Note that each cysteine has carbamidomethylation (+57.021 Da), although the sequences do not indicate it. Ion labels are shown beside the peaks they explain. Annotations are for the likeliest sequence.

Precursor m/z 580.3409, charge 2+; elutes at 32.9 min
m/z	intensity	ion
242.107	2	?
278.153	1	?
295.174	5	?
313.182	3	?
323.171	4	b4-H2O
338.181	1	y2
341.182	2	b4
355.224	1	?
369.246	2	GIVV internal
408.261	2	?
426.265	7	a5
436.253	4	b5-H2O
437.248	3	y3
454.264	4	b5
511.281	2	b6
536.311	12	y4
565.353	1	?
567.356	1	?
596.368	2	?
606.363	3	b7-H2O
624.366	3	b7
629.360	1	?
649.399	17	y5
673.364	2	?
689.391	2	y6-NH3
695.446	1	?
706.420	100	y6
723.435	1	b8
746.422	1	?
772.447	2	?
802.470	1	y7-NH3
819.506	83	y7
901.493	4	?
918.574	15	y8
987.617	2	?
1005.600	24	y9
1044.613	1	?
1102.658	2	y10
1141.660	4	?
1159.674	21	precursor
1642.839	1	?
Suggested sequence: GPSVLGIVVYR
Confidence: high
Explained intensity: 89%
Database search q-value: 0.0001
From protein: ADP/ATP translocase (PDIGIT_LOCUS3987, A0A9W4U8G7)
Species: Periconia digitata
Precursor neutral mass: 1158.667 Da
Termini: one end was not made by the enzyme
Residues whose order the peaks leave open: Y10-R11

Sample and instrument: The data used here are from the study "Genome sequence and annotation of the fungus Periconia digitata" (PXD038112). Biological source: Periconia digitata. Sample details: strain: Y3 (CNCM I-4278); material: mycelium. The enzyme used for digestion was trypsin. The peptides were measured on timsTOF Pro.